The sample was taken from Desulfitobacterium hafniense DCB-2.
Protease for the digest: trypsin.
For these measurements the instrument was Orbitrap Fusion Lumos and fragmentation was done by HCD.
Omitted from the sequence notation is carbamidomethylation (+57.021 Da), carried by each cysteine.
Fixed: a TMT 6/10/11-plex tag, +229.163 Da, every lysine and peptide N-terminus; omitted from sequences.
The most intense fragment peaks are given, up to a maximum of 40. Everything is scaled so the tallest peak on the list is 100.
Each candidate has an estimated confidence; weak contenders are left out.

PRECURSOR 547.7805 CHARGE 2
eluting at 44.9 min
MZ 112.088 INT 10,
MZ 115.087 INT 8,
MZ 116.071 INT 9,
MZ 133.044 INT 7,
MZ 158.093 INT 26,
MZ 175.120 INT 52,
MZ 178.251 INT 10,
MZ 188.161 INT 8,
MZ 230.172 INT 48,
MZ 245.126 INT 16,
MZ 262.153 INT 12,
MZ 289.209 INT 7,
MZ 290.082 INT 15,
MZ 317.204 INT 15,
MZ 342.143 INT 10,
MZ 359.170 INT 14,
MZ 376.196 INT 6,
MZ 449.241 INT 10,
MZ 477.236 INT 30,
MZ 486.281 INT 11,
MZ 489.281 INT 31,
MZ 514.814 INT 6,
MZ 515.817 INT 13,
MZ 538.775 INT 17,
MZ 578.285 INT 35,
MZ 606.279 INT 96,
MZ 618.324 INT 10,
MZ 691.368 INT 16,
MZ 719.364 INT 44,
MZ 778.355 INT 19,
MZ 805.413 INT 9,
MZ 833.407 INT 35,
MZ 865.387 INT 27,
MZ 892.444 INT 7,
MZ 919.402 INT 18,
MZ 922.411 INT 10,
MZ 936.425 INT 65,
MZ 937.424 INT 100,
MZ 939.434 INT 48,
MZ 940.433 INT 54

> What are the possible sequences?
* SCELNSR	99%

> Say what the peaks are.
112.09 is imm(R-NH3) | 133.04 is imm(C(cam)) | 158.09 is y1-NH3 | 175.12 is y1 | 230.17 is intact tag | 245.13 is y2-NH3 | 262.15 is y2 | 289.21 is a1 | 290.08 is internal CE | 317.20 is b1 | 359.17 is y3-NH3 | 376.20 is y3 | 449.24 is a2 | 477.24 is b2 | 489.28 is y4 | 538.78 is p-H2O++ | 578.29 is a3 | 606.28 is b3 | 618.32 is y5 | 691.37 is a4 | 719.36 is b4 | 778.36 is y6 | 805.41 is a5 | 833.41 is b5

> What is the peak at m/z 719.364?
It is b4 at m/z 719.364: the first 4 residues (SCEL), charge 1+.

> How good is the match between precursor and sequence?
Theoretical m/z 547.7767; mass error +6.9 ppm.

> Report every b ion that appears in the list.
b1, b2, b3, b4 and b5.

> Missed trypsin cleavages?
None present.